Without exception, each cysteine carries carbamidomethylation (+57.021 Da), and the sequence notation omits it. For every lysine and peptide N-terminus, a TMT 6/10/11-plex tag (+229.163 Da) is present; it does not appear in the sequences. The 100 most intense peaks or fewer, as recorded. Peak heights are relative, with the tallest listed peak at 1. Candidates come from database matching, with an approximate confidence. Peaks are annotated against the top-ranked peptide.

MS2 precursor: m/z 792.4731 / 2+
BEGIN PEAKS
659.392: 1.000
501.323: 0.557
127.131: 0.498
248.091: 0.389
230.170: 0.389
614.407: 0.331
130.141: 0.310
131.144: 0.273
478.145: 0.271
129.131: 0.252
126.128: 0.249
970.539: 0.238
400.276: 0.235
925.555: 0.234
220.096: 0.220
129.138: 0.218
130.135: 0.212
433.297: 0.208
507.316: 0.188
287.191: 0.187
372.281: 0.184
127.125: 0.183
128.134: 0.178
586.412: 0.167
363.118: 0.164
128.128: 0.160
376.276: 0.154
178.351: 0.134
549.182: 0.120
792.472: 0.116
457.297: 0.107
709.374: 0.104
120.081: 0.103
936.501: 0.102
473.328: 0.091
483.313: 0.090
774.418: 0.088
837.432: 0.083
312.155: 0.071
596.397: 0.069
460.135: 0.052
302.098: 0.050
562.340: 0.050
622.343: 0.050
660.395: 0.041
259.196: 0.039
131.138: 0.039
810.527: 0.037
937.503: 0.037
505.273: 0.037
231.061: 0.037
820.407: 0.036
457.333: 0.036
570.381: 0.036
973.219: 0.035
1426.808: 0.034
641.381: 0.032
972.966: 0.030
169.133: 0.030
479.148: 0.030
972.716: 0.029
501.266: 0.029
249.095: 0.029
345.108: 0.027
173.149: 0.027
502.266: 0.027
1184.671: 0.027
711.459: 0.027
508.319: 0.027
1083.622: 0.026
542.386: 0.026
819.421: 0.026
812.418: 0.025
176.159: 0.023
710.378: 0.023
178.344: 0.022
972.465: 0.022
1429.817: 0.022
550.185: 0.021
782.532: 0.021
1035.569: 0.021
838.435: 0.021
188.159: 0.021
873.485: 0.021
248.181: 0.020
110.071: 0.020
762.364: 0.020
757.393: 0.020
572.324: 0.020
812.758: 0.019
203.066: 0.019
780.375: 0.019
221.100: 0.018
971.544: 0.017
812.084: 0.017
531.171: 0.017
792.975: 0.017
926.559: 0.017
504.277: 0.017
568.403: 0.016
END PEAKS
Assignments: 376.276 y1, 433.297 y2, 562.340 y3, 659.392 y4, 774.418 y5, 873.485 y6, 970.539 y7, 1083.622 y8, 1184.671 y9, 287.191 b1, 400.276 b2, 501.323 b3, 614.407 b4, 711.459 b5, 810.527 b6, 925.555 b7, 641.381 y4-H2O, 757.393 y5-NH3, 483.313 b3-H2O, 596.397 b4-H2O, 259.196 a1, 372.281 a2, 473.328 a3, 586.412 a4, 782.532 a6, 792.472 precursor^2+, 312.155 internal-PVD, 230.170 intact tag, 126.128 reporter, 127.125 reporter, 127.131 reporter, 128.128 reporter, 128.134 reporter, 129.131 reporter, 129.138 reporter, 130.135 reporter, 130.141 reporter, 131.138 reporter, 131.144 reporter, 660.395 y4 isotope, 792.975 precursor^2+ isotope, 926.559 b7 isotope, 971.544 y7 isotope
Peptide matches:
* GITLPVDPEGK | 0.99
PTMs: only the fixed ones | Calculated mass: 1582.9336 Da | Error: -1.2 ppm | Share of listed intensity explained: 70% | Bond coverage: 10 of 10 | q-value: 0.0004 | Measured neutral mass: 1582.932 Da | Termini: one end was not made by the enzyme | Order taken from the database: none

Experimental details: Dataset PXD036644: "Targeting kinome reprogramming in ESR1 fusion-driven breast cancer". Species listed for the study: Homo sapiens and Mus musculus. Sample conditions: material: patient-derived xenograft tumor; clinical group: ER-positive breast cancer; fraction: 04. Protein digestion was performed with trypsin. Instrument: LTQ Orbitrap, HCD.